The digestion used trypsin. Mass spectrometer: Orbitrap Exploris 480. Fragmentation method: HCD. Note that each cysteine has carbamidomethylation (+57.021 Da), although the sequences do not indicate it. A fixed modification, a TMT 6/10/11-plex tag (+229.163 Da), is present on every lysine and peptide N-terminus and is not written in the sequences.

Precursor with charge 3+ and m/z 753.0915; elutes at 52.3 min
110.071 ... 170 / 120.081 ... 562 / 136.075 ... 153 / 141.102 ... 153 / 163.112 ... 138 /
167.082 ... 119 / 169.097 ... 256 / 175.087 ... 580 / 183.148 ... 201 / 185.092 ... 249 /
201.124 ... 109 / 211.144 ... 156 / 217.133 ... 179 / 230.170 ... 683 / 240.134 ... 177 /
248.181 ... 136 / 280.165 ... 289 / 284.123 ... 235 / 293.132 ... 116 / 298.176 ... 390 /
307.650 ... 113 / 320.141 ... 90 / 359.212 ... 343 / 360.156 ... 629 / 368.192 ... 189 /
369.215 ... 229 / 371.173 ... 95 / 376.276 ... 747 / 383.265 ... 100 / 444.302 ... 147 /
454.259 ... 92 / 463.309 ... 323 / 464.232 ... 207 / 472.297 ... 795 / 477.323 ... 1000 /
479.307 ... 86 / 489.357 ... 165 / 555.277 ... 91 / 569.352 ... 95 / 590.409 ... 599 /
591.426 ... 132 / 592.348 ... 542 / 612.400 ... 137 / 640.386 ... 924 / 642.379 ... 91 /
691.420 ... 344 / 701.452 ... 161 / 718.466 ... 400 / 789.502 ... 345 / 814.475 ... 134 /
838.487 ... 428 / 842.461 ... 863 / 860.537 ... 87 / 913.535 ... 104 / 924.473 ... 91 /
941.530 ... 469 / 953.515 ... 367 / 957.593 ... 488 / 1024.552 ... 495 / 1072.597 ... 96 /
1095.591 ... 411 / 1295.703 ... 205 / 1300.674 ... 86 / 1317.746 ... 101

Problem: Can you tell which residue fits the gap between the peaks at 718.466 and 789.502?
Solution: The gap is 71.036, which matches alanine (A), residue mass 71.037.

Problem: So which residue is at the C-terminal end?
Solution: The residue is lysine (K).

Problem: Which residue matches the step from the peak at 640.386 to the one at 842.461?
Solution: It works out to 202.075, which fits tryptophan (W) with oxidation (residue mass 202.074).

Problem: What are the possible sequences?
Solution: EIPAW[Oxidation]VPFDPAAQITK - strong, 90%

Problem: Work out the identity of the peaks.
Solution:
120.08,imm F
141.10,int. PA-CO
169.10,int. PA
183.15,int. IP-CO
211.14,int. IP
230.17,intact tag
240.13,int. PAA
284.12,int. DPA
359.21,b1
360.16,int. PFD
368.19,int. PAAQ
371.17,int. PAW[Oxidation]
376.28,y1
444.30,a2
472.30,b2
477.32,y2
569.35,b3
590.41,y3
640.39,b4
718.47,y4
789.50,y5
842.46,b5
860.54,y6
913.54,a6
941.53,b6
957.59,y7
1300.67,b9

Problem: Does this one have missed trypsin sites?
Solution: No, none.